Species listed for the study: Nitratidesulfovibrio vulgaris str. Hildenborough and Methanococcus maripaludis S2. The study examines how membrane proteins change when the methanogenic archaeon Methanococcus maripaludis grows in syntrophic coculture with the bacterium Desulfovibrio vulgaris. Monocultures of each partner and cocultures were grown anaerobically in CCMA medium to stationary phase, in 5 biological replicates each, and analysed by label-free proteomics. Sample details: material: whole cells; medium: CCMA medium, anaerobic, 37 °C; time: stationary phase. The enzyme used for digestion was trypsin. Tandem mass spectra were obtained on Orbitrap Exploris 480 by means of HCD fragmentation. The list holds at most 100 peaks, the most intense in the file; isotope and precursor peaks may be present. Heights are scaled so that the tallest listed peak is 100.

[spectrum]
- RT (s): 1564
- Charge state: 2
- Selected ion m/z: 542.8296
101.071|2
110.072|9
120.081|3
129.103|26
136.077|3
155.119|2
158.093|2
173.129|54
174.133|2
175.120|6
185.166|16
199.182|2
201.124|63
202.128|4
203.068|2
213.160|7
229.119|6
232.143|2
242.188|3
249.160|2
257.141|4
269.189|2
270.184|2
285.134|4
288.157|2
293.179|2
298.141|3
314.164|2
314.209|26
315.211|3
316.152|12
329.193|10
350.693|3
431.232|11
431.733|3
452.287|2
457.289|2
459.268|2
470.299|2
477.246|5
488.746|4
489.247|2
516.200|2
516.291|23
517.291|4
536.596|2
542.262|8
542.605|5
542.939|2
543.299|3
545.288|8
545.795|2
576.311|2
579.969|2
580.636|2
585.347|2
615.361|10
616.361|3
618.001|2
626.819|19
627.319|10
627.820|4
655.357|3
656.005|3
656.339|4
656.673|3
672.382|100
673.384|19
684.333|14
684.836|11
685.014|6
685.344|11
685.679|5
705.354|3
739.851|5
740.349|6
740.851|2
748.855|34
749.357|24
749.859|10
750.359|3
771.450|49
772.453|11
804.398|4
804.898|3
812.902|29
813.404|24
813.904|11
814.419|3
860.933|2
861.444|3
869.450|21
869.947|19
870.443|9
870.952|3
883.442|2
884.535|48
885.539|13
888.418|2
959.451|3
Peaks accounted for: 672.382 [y7] | 201.124 [b2] | 173.129 [a2] | 771.450 [y8] | 884.535 [y9] | 314.209 [b3] | 516.291 [y5] | 673.384 [y7 13C] | 185.166 [VL-CO internal] | 885.539 [y9 13C] | 772.453 [y8 13C] | 615.361 [y6] | 213.160 [VL internal] | 175.120 [y1] | 202.128 [b2 13C] | 517.291 [y5 13C] | 655.357 [y7-NH3] | 616.361 [y6 13C] | 315.211 [b3 13C] | 174.133 [a2 13C] | 158.093 [y1-NH3] | 459.268 [y4] | 452.287 [b5-H2O] | 470.299 [b5] | 270.184 [LVG internal] | 232.143 [y2]
Proposed peptides:
#1 TVLVGVGNLGR, probability 99%
Mods: none
Molecular formula: C47H85N15O14
Calculated mass: 1083.6400 Da
Bond coverage: 8 of 10
Organism: Nitratidesulfovibrio vulgaris
Precursor neutral mass: 1083.645 Da
Order not fixed by the main ion series: T1-V2, N8-L9
Probably co-isolated: LSDILKEDYIDREVGSGTR, 4+, precursor 542.28. Ions: 316.152 [b3] | 477.246 [y5] | 576.311 [y6] | 705.354 [y7]